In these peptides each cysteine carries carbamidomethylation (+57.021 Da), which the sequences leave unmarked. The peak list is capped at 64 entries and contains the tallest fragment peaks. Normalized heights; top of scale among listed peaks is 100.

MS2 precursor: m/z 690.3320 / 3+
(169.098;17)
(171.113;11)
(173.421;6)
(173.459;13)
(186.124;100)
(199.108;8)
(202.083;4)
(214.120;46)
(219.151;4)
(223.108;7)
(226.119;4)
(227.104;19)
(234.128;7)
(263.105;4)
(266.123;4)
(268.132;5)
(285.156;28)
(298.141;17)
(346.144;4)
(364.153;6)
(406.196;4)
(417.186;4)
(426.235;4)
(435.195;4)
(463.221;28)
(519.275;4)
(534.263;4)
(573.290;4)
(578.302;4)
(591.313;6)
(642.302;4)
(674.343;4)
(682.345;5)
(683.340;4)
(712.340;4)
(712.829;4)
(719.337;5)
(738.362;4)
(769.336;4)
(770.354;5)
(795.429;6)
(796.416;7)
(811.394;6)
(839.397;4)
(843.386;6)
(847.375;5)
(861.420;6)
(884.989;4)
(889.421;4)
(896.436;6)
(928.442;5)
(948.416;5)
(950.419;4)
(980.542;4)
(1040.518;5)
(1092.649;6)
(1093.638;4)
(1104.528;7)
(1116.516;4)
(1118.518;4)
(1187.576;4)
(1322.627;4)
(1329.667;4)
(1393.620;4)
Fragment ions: 463.221 = y4 | 591.313 = y5 +K | 738.362 = y6 +M[Oxidation] | 839.397 = y7 +T | 1104.528 = y9 +HQ | 1322.627 = y11 +AF | 712.340 = y12^2+ +T | 843.386 = y14^2+ +FD | 928.442 = y16^2+ +AV | 214.120 = b2 +NV | 285.156 = b3 +A | 950.419 = y8-NH3 | 1040.518 = y9-CH4SO | 811.394 = y14-CH4SO^2+ | 896.436 = y16-CH4SO^2+ | 268.132 = b3-NH3 | 186.124 = a2 | 171.113 = internal VA | 199.108 = internal PE-CO | 227.104 = internal PE | 263.105 = internal FD | 298.141 = internal PEA | 364.153 = internal FDT | 426.235 = internal KPEA
Potential peptides:
1) NVAVFDTAFHQTM[Oxidation]KPEAF | 0.99
Formula: C94H137N23O28S
Precursor mass error: +0.8 ppm
Explained intensity: 63%
Species: Fusobacterium nucleatum
Observed mass: 2067.974 Da
Specificity: one end was not made by the enzyme
Residues the ladder does not order: N1-V2, F5-D6, A8-F9, H10-Q11, P15-F18

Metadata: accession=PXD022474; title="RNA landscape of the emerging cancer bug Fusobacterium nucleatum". Source organism: Fusobacterium nucleatum subsp. nucleatum ATCC 23726. Experimental condition: strain: ATCC 23726. Proteolytic enzyme: trypsin. Which instrument and fragmentation? Orbitrap Fusion and HCD.